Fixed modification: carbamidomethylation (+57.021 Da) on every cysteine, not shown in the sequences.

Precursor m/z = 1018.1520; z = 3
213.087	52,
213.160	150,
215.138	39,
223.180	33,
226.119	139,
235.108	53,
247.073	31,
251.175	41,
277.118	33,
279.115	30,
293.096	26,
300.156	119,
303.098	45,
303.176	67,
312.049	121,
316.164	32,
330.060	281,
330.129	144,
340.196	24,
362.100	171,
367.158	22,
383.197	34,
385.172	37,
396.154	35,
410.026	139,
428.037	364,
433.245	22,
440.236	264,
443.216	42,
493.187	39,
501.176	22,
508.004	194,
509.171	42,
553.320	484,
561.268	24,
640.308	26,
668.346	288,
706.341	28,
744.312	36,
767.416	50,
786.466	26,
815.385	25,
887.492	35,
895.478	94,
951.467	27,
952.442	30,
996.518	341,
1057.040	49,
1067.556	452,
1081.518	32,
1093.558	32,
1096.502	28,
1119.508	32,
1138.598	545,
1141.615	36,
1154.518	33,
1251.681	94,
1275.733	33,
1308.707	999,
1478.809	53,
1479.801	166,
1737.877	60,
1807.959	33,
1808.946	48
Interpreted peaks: 303.176 is y_2, 440.236 is y_3, 553.320 is y_4, 668.346 is y_5, 767.416 is y_6, 895.478 is y_7, 996.518 is y_8, 1067.556 is y_9, 1138.598 is y_10, 1251.681 is y_11, 1308.707 is y_12, 1478.809 is y_14, 213.160 is b_2, 443.216 is b_4, 235.108 is YA internal, 247.073 is DM internal, 277.118 is FE internal, 279.115 is MF internal, 300.156 is EGI internal, 330.129 is VDD internal, 362.100 is DDM internal, 509.171 is DDMF internal
Sequences that fit: {"IVDDMFETMYAEEGIGLAATQVDIHQR": "high, 99%"}
PTMs: none
Molecular formula: C132H206N34O45S2
Calculated monoisotopic mass: 3051.4318 Da
Matched intensity: 64%
Measured neutral mass: 3051.434 Da

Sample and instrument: Runs appear to be phosphoproteomic analyses (HAMMOC phosphopeptide enrichment) of Klebsiella pneumoniae and a magA-related sample. Digestion enzyme: trypsin.